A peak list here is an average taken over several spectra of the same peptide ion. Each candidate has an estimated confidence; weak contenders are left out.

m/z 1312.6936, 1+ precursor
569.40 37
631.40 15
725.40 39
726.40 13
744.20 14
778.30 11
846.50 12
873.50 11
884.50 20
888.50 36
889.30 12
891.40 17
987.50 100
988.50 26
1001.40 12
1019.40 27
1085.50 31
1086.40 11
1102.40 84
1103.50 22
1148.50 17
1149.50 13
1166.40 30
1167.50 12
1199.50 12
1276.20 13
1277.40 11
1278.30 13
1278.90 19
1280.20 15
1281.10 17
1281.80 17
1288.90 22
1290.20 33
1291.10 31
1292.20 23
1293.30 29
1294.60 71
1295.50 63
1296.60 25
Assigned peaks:
y_4 569.40
y_6 +GV 725.40
y_7 +Y 888.50
y_8 +V 987.50
y_9 +D 1102.40
y_10 +P 1199.50
b_7 744.20
b_8 +F 891.40
b_9 +Q 1019.40
b_10 +F 1166.40
y_9-17 1085.50
b_8-18 873.50
b_9-18 1001.40
b_10-18 1148.50
prec-18 1294.60
y_8+i 988.50
y_9-17+i 1086.40
y_9+i 1103.50
b_10-18+i 1149.50
b_10+i 1167.50
Sequences that fit:
1) LPDVYGVFQFK (high)
Elemental formula: C65H93N13O16; Share of listed intensity explained: 60%; Bonds covered: 9 of 10; Source protein: Dolichyl-diphosphooligosaccharide--protein glycosyltransferase 48 kDa subunit (Ddost, Q641Y0); Location: 366-376; Species: Rattus norvegicus

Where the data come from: Sample species: Rattus norvegicus. Fragmentation mode: CID. The fragment scans are low resolution (about ±0.5 m/z).